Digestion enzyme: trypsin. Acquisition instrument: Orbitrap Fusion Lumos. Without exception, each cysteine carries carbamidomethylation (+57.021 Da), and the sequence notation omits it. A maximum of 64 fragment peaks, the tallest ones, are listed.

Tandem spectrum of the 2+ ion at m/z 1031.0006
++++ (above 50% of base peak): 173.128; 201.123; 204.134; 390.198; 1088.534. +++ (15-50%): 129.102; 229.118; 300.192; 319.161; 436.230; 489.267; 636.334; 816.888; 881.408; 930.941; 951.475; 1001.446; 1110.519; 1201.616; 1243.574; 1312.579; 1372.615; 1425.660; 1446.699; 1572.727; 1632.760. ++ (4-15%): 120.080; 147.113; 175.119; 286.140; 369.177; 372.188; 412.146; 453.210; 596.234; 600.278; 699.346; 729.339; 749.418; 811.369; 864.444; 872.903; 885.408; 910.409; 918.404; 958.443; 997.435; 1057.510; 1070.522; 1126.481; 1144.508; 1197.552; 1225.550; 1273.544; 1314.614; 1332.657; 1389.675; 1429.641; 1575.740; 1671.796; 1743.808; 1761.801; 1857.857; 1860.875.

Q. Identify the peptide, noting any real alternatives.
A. TVVEGEGGMIHSDIFVADGK - near certain, 99%

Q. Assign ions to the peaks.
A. 120.080 = Imm-F, 129.102 = y1-18, 147.113 = y1, 173.128 = a2, 201.123 = b2, 204.134 = y2, 229.118 = internal VE, 286.140 = internal VEG, 300.192 = b3, 319.161 = y3, 372.188 = y4-18, 390.198 = y4, 453.210 = internal IHSD, 489.267 = y5, 636.334 = y6, 729.339 = b8, 749.418 = y7, 816.888 = y16^2, 864.444 = y8, 872.903 = y17-17^2, 881.408 = y17^2, 930.941 = y18^2, 951.475 = y9, 1070.522 = y10-18, 1088.534 = y10, 1110.519 = b11, 1197.552 = b12, 1201.616 = y11, 1312.579 = b13, 1332.657 = y12, 1389.675 = y13, 1425.660 = b14, 1446.699 = y14, 1572.727 = b15, 1575.740 = y15, 1632.760 = y16, 1671.796 = b16, 1743.808 = y17-18, 1761.801 = y17, 1857.857 = b18, 1860.875 = y18

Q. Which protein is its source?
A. TonB-dependent receptor (CTM58_08615, A0A2M8TW07), residues 434 to 453; number of other genes with the same peptide: 12.